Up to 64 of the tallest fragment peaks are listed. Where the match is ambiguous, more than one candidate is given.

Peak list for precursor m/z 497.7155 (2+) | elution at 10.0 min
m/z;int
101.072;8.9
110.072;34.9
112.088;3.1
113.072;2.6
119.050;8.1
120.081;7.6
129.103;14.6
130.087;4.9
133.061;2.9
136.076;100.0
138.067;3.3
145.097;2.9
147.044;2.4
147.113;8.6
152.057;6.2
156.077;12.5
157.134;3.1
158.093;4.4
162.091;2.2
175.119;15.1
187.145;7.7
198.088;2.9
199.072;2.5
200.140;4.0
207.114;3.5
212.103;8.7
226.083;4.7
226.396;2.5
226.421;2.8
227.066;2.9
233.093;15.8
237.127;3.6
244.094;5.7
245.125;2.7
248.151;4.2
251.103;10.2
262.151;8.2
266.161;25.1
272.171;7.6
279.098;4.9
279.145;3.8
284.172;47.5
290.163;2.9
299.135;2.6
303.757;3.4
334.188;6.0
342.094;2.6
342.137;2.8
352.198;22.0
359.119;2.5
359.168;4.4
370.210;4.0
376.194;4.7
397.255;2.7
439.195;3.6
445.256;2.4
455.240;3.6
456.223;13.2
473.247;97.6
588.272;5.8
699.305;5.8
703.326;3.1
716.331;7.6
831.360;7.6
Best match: YDQDPNSR
Confidence: almost certain
Competing matches: -
Chemical formula: C40H59N13O17
Calculated mass: 993.4152 Da
Precursor mass error: +1.3 ppm
Backbone bonds with an ion: 7 of 7
Precursor neutral mass: 993.416 Da
Order taken from the database: none
Fragment annotation: immonium Q at 101.07, immonium R-NH3 at 112.09, immonium Y at 136.08, y1-NH3 at 158.09, y1 at 175.12, internal PN at 212.10, y4++ at 237.13, internal DQ at 244.09, y2-NH3 at 245.13, a2 at 251.10, y2 at 262.15, b2 at 279.10, internal PNS at 299.14, internal DQD at 359.12, y3-NH3 at 359.17, y3 at 376.19, y4-H2O at 455.24, y4-NH3 at 456.22, y4 at 473.25, y5 at 588.27, y6-NH3 at 699.31, y6 at 716.33, y7 at 831.36

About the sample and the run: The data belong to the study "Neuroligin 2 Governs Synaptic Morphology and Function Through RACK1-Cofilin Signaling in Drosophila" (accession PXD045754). Organism of origin: Drosophila melanogaster. Experimental condition: extract: affinity pull-down. Digestion: trypsin. Note that the data were acquired on Q Exactive with HCD fragmentation.